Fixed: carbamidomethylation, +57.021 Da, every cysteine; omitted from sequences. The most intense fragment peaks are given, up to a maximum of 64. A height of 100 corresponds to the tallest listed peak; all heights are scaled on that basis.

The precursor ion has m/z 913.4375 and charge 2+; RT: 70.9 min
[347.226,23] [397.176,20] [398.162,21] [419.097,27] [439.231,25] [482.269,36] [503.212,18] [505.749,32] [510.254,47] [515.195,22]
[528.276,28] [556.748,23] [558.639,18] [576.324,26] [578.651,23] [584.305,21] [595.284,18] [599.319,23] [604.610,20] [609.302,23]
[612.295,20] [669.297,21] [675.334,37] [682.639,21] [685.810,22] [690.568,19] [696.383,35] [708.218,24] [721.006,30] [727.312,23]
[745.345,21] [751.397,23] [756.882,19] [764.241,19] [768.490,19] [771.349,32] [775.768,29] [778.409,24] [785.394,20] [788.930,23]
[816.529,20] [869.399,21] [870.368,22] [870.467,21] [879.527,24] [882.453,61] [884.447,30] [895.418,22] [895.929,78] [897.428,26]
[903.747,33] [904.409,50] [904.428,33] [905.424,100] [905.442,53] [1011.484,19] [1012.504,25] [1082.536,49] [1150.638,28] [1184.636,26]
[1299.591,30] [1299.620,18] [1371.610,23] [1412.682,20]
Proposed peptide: QQGTLTDAEWNFFLR
Confidence in the match: 90%
Mods: none
Chemical formula: C83H120N22O25
Calculated mass: 1824.8795 Da
Share of listed intensity explained: 18%
Bond coverage: 6 of 14
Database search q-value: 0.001
Ions assigned:
* 397.176 = b4-H2O
* 398.162 = b4-NH3
* 528.276 = b5
* 612.295 = b6-NH3
* 696.383 = y5
* 727.312 = b7-NH3
* 756.882 = y12^2+
* 785.394 = y13^2+
* 882.453 = y6
* 904.428 = precursor-H2O^2+
* 1082.536 = y8

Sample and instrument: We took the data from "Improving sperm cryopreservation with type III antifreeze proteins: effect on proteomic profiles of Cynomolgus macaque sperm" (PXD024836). Conditions of this sample: organism: Macaca fascicularis; material: sperm. For digestion, trypsin was used. Mass spectrometer: timsTOF Pro.